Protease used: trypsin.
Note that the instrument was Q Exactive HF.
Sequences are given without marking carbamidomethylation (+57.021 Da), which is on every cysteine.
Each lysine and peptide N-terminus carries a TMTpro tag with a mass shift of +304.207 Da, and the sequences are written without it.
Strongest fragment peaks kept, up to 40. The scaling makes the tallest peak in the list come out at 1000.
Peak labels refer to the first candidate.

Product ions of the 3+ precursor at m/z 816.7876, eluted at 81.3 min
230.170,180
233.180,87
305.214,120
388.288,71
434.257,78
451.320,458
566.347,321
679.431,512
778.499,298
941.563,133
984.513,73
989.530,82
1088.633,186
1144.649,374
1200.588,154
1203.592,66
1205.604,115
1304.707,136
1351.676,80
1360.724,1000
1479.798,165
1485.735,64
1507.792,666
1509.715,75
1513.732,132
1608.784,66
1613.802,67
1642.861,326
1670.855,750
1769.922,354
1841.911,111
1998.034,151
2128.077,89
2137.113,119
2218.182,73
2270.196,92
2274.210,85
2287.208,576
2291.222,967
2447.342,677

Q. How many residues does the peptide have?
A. Its length is 12 residues.

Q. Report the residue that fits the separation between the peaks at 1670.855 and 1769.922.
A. Measured gap 99.067 versus residue mass 99.068: a match to valine (V).

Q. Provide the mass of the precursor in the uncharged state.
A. Take the m/z, subtract 1.00728, multiply what remains by 3, and you get 2447.341 Da.

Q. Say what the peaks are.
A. y1 +K at 451.320, y2 +D at 566.347, y3 +L at 679.431, y4 +V at 778.499, y5 +Y at 941.563, y6 +F at 1088.633, y8 +TD at 1304.707, b1 +E at 434.257, b4 +KYD at 1144.649, b6 +TD at 1360.724, b7 +F at 1507.792, b8 +Y at 1670.855, b9 +V at 1769.922, b11 +LD at 1998.034, a7 at 1479.798, a8 at 1642.861, cleaved tag at 305.214

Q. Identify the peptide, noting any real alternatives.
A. EKYDTDFYVLDK
Conf.: 99%

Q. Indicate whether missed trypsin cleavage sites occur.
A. 1 found, after K2.